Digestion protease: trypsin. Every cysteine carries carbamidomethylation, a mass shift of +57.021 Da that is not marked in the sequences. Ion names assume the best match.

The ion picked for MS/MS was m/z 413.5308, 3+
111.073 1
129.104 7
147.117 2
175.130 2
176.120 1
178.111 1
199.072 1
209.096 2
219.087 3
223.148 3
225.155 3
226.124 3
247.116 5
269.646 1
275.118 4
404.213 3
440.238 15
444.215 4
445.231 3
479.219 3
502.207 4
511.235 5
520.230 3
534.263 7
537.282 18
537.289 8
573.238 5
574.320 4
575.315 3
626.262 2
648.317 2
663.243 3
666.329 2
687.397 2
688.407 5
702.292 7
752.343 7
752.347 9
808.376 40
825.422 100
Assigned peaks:
y4	440.238
b4	444.215
y9²⁺	520.230
y5	537.289
y6-H2O	648.317
y6	666.329
b6	702.292
Possible sequences:
1) AKEDEEPGAHR	0.90
Mods: none
Error: +1.5 ppm
Share of listed intensity explained: 14%
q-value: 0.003
Order not fixed by the main ion series: A1-K2, E3-D4, G8-R11